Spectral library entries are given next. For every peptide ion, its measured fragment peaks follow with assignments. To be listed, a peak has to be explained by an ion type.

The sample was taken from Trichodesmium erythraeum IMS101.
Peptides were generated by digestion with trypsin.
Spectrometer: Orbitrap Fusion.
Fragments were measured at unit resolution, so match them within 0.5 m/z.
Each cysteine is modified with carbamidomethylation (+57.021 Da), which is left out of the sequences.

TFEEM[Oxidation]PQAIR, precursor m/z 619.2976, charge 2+
157.1 / 202 <y1-H2O+>, 175.1 / 314 <y1+>, 221.1 / 999 <a2+>, 288.2 / 242 <y2+>, 487.2 / 171 <y4+>, 584.3 / 904 <y5+>, 585.3 / 263 <y5+ M+1>, 860.5 / 386 <y7+>,
989.6 / 166 <y8+>
Confidence: 0.99

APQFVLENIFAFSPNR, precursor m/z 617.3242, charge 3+
157.1 / 110 <y1-H2O+>, 175.1 / 136 <y1+>, 369.2 / 247 <y3-NH3+>, 386.2 / 236 <y3+>, 444.2 / 150 <b4+>, 456.2 / 177 <y4-NH3+>, 473.2 / 352 <y4+>, 515.2 / 138 <a5+>,
543.2 / 228 <b5+>, 544.2 / 100 <b5+ M+1>, 620.3 / 999 <y5+>, 621.3 / 358 <y5+ M+1>, 656.4 / 157 <b6+>, 691.3 / 912 <y6+>, 692.3 / 219 <y6+ M+1>, 785.3 / 316 <b7+>,
821.4 / 88 <y7-NH3+>, 829.6 / 76 <b15-H2O++>, 838.4 / 743 <y7+>, 839.3 / 355 <y7+ M+1>, 841.3 / 78 <y14++>, 899.4 / 442 <b8+>, 900.4 / 170 <b8+ M+1>, 1012.5 / 182 <b9+>
Confidence: 0.99